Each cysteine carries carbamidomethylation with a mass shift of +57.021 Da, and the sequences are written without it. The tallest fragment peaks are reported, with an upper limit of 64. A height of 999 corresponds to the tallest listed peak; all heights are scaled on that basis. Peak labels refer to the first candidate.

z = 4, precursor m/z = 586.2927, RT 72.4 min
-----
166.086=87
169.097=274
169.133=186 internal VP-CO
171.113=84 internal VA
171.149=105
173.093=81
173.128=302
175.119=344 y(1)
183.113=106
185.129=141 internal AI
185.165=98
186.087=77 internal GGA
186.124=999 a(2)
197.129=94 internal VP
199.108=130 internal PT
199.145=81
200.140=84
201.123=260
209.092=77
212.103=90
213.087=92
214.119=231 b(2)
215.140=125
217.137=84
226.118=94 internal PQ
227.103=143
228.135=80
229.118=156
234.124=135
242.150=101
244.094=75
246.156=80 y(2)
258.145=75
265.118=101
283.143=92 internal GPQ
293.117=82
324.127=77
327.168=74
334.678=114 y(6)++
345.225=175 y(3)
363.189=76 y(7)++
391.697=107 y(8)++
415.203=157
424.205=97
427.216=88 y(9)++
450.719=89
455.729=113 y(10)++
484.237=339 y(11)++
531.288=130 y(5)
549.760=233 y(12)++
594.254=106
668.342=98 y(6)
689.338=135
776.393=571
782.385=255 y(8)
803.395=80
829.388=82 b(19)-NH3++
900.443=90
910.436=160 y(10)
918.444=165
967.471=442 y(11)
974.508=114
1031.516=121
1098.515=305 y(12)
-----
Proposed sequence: NVPTHGPQAASAIMGGAGGHADVAR
Conf.: 99%
Runners-up: n/a
Monoisotopic mass: 2341.1346 Da | Error: +3.0 ppm | Share of listed intensity explained: 52% | Bond coverage: 12 of 24 | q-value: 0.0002 | Residues the ladder does not order: N1-V2, P3-I13, A21-D22

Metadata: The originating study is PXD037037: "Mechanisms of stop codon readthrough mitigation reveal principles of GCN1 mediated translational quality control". The study covers Caenorhabditis elegans and Homo sapiens. Protease used: trypsin. How were the spectra acquired? On Q Exactive HF, using HCD.